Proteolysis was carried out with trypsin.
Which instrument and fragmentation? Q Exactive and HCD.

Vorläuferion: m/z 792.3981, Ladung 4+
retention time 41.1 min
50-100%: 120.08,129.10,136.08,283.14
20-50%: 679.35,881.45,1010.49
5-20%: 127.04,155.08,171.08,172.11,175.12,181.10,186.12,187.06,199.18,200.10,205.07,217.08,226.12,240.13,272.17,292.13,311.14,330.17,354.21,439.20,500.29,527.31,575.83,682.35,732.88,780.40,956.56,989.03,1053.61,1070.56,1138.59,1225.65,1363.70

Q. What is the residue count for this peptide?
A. The peptide is 27 residues long.

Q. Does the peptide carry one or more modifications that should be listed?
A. Negative.

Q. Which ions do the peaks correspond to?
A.
175.12,y1
272.17,y2
679.35,y5
780.40,y6
881.45,y7
1010.49,y8
1138.59,y9
1363.70,y11
682.35,y11++
732.88,y12++
989.03,y17++
1070.56,y18++
311.14,b2
439.20,b3
283.14,a2
172.11,int(QA-CO)
186.12,int(GK)
200.10,int(QA)
217.08,int(SE)
226.12,int(PQ)
292.13,int(YQ)
330.17,int(SEL)
354.21,int(PQK)
120.08,F immonium
136.08,Y immonium

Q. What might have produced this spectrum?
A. FYQASTSELYGKVVETPQKETTPFYPR
Chance of being right: 99%

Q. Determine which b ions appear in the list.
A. b2 and b3.

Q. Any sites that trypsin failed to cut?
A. 2 missed: after K12 and K19.

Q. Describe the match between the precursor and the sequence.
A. Error in ppm: -0.8 (calculated m/z 792.3987).